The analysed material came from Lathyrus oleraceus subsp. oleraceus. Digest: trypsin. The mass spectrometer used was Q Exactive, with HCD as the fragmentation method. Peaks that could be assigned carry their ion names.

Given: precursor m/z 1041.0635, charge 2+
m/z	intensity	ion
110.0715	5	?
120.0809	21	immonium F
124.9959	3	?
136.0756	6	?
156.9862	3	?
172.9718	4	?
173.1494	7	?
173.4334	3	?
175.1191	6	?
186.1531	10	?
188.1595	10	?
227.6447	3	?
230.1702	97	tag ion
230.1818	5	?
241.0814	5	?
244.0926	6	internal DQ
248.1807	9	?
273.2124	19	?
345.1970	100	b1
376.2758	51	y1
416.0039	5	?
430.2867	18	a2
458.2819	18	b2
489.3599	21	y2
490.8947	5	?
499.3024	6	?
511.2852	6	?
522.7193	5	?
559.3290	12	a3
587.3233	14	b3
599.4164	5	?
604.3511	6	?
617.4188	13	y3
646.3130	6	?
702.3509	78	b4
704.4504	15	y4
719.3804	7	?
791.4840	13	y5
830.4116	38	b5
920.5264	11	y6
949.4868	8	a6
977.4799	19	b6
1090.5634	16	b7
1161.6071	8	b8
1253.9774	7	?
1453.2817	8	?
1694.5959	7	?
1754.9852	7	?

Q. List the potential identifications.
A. [TMT6plex]-DIEDQFLAESSQLK[TMT6plex] (very high)

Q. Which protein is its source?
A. NAB domain-containing protein (KIW84_070753, A0A9D4VIP6, Pisum sativum), residues 459 to 472.